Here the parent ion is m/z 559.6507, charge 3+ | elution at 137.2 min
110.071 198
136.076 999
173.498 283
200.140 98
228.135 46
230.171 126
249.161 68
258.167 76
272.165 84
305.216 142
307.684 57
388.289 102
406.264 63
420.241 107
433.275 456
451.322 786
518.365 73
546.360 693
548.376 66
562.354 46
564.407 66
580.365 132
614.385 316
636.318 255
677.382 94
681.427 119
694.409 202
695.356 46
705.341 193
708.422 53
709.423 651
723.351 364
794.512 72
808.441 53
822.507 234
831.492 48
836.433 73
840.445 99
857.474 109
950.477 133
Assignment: (tmtpro)-DTDSINLYK(tmtpro)
Estimated confidence: 0.99
Could also be: nothing close
Elemental formula: C62[13C]14H123N13[15N]4O24 | Error: +1.5 ppm | Backbone bonds with an ion: 7 of 8 | Stretches of unproven order: T2-D3
Explained peaks: y1 451.32; y2 614.39; b1 420.24; b3 636.32; b4 723.35; b5 836.43; b6 950.48; b4-H2O 705.34; a4 695.36; a5 808.44; int(IN-CO) 200.14; int(IN) 228.14; imm Y 136.08; whole tag 305.22
Probably co-isolated: (tmtpro)-QIYIYNEK(tmtpro) (3+, m/z 560.33): b2 546.36; y2 580.37; y3 694.41; b3 709.42; b4 822.51; y4 857.47

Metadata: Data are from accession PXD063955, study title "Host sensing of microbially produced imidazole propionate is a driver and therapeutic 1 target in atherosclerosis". Organism of origin: Mus musculus. Cleavage enzyme: trypsin. Fragmentation was carried out by HCD, with Orbitrap Fusion as the instrument.